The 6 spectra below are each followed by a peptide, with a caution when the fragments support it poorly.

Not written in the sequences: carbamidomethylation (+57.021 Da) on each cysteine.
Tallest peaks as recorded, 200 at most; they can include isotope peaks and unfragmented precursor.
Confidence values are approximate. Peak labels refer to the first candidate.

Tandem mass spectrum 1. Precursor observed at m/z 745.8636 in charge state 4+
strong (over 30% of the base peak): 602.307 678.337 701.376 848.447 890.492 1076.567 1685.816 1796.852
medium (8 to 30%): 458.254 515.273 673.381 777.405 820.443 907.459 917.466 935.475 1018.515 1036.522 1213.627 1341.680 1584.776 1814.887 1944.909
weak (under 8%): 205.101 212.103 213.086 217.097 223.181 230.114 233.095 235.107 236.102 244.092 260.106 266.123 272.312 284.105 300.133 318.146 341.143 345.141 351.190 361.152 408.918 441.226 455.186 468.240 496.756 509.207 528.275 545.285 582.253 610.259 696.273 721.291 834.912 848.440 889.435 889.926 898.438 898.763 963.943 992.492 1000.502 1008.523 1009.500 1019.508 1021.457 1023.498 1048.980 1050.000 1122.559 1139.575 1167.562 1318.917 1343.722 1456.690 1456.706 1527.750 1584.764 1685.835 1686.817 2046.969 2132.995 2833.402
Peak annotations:
205.10	internal TM-CO
212.10	internal QT-H2O
217.10	internal FS-H2O
230.11	internal QT
233.10	internal TM
235.11	internal FS
244.09	internal GAD
260.11	internal MQ
266.12	internal GAH
318.15	internal YGP
345.14	internal TGAD
351.19	b7++
361.15	internal TMQ
441.23	b4-NH3
458.25	b4
468.24	b9++
515.27	y4
545.29	b5
602.31	b6
673.38	a7
678.34	y5
701.38	b7
777.41	y6
848.45	b8
890.49	y7
898.44	y25+++
917.47	b9-H2O
935.48	b9
1008.52	a10
1018.52	b10-H2O
1036.52	b10
1076.57	y8
1139.58	a11
1167.56	b11
1213.63	y9
1341.68	y11
1456.71	y12
1527.75	y13
1584.78	y14
1685.82	y15
1686.82	y15 isotope
1796.85	y16-NH3
1944.91	y17
2133.00	y19
Likeliest peptide: RMVASGVFSTMQTGADGAHWLVYGPWR (99%)
Precursor error: -0.7 ppm | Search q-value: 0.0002 | Source protein: Uncharacterized protein (NVIE_011380, A0A060HFH9) | Measured neutral mass: 2979.425 Da

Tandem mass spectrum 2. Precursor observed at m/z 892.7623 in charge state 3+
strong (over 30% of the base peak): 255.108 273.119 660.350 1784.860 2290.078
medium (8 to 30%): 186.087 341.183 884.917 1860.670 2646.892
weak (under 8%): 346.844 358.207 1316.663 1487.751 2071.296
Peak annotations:
186.09	b2
255.11	b3-H2O
273.12	b3
660.35	y5
Likeliest peptide: ANSISCTLTEISGGSSHNVTPQKCK (60%)
Measured neutral mass: 2675.265 Da

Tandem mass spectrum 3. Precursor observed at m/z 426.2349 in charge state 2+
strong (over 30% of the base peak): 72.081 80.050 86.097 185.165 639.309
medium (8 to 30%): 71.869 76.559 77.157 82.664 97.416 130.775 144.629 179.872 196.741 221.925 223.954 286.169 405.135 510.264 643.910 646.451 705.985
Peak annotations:
72.08	imm(V)
86.10	imm(L/I)
185.17	a2
510.26	y4
639.31	y5
Likeliest peptide: VLEAYTR (90%)
Precursor error: +0.4 ppm | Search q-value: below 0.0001 | Source protein: AAA family ATPase, CDC48 subfamily protein (cdc48-6, A0A060HU21) | Measured neutral mass: 850.455 Da

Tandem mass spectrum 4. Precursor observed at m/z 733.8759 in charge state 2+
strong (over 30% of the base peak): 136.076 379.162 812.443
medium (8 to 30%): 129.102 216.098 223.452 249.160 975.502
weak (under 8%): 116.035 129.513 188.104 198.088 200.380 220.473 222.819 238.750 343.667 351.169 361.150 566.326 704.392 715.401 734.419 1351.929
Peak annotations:
136.08	imm(Y)
188.10	a2
198.09	b2-H2O
216.10	b2
351.17	a3
361.15	b3-H2O
379.16	b3
715.40	y6
812.44	y7
975.50	y8
Likeliest peptide: NTYIYPPKPSMR (90%)
Precursor error: -1.0 ppm | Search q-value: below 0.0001 | Source protein: Methylmalonyl-CoA mutase, large subunit (mut, A0A060HUM7) | Measured neutral mass: 1465.737 Da

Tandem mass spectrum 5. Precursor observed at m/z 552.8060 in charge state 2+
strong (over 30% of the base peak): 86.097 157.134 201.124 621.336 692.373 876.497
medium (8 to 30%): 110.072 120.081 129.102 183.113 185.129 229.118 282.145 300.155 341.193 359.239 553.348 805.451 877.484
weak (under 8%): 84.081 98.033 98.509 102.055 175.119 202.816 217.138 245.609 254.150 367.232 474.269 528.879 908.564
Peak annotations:
86.10	imm(L/I)
102.06	a1
120.08	imm(F)
157.13	internal AL-CO
175.12	y1
185.13	internal AL
201.12	a2
229.12	b2
282.15	b3-H2O
300.16	b3
359.24	y3
474.27	y4
621.34	y5
692.37	y6
805.45	y7
876.50	y8
Likeliest peptide: EVALAFDAIR (99%)
Precursor error: -0.1 ppm | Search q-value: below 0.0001 | Source protein: Thiamine-binding protein domain-containing protein (NVIE_030150, A0A060HWA1) | Measured neutral mass: 1103.597 Da

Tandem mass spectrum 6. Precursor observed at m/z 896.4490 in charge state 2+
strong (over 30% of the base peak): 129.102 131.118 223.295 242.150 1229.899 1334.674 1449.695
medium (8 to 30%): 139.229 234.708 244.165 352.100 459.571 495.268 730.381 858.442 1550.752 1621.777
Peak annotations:
129.10	y1-H2O
242.15	b2
244.17	y2
495.27	y4
858.44	y7
1334.67	y11
1449.70	y12
1550.75	y13
Likeliest peptide: LQTDYVDVYSLHNPK (90%)
Precursor error: -0.3 ppm | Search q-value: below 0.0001 | Source protein: Voltage-gated potassium channel beta subunit family protein (NVIE_029640, A0A060HW33) | Measured neutral mass: 1790.883 Da

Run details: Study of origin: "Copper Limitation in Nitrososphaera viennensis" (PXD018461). Sample species: Nitrososphaera viennensis EN76. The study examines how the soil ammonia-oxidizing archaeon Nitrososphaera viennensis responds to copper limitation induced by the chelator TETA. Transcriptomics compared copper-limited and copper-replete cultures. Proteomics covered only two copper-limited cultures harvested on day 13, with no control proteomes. The digesting enzyme was trypsin. Source instrument: Q Exactive Plus. These are deconvoluted peaks, so an ion of higher charge, the precursor included, can appear at its 1+ m/z.